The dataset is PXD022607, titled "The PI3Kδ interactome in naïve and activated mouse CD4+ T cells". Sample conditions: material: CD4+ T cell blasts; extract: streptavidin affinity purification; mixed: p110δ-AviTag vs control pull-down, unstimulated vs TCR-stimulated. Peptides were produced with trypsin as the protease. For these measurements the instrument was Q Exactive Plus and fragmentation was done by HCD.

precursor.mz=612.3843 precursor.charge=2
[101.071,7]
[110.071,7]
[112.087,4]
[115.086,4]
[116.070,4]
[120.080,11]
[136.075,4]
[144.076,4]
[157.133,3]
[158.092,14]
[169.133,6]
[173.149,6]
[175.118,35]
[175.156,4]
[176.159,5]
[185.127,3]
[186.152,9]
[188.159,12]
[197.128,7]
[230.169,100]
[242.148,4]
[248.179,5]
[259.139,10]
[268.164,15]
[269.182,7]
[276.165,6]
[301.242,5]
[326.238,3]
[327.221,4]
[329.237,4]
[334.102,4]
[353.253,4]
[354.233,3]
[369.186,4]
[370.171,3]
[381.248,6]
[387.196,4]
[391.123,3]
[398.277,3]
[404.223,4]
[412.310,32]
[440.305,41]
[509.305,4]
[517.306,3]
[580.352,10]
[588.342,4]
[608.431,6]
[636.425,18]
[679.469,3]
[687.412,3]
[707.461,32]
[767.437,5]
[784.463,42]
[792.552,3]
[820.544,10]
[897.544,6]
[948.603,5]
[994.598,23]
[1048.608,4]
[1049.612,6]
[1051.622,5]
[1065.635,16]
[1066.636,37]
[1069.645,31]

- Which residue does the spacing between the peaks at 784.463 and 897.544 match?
  A residue mass of 113.084, that of leucine or isoleucine (L/I), matches the observed gap of 113.081.

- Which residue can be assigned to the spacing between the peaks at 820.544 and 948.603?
  The residue mass of glutamine (Q) is 128.059, which matches the gap of 128.059.

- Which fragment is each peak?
  y_1: 175.118
y_2: 276.165
y_3: 404.223
y_4: 517.306
y_5: 588.342
y_6: 687.412
y_7: 784.463
y_8: 897.544
b_1: 327.221
b_2: 440.305
b_4: 636.425
b_5: 707.461
b_6: 820.544
b_7: 948.603
y_1-NH3: 158.092
y_2-NH3: 259.139
y_3-NH3: 387.196
y_7-NH3: 767.437
a_2: 412.310
a_4: 608.431
a_5: 679.469
a_6: 792.552
int. AL-CO: 157.133
int. PV-CO: 169.133
int. AL: 185.127
int. PV: 197.128
int. LQ: 242.148
int. PVA: 268.164
int. LPVA: 381.248
int. PVALQ: 509.305
immonium Q: 101.071
immonium R-NH3: 112.087
intact tag: 230.169

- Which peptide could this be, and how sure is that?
  1) (tmt)-PLPVALQTR | high, 99%

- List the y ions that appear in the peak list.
  y1, y2, y3, y4, y5, y6, y7 and y8.

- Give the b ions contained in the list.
  b1, b2, b4, b5, b6 and b7.

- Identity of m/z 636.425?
  The signal at m/z 636.425 is annotated b_4: the first 4 residues (PLPV), charge 1+.